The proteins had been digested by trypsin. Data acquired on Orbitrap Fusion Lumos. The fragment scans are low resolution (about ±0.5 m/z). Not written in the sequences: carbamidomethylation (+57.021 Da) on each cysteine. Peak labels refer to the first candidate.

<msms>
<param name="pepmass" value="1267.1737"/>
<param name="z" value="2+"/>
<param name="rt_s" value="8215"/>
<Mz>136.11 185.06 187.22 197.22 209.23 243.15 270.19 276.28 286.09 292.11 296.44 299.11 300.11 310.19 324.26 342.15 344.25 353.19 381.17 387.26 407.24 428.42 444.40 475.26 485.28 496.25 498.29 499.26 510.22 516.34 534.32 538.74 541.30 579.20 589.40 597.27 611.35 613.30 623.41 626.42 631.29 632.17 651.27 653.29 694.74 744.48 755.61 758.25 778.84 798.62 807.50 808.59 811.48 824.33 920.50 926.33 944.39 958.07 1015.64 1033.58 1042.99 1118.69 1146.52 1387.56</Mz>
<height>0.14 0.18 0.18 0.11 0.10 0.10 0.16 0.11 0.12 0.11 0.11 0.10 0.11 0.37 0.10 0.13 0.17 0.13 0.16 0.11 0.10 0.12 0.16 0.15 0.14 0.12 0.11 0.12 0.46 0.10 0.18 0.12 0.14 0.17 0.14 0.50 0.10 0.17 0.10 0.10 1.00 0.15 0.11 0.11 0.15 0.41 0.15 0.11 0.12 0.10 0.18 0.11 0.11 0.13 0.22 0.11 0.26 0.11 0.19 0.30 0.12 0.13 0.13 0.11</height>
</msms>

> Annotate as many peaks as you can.
276.28 y2; 292.11 b3-18; 310.19 b3; 353.19 a4; 381.17 b4; 387.26 y3-18; 510.22 b5; 534.32 y4; 579.20 b6-18; 597.27 b6; 613.30 y5-18; 631.29 y5; 632.17 y5 iso1; 744.48 y6; 807.50 b8 or y15^2; 920.50 b9; 1015.64 y9 or b10-18; 1033.58 b10; 1118.69 a11; 1146.52 b11

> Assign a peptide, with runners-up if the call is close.
#1 GDHAESPLLLITSAIASILPEEEK [secure]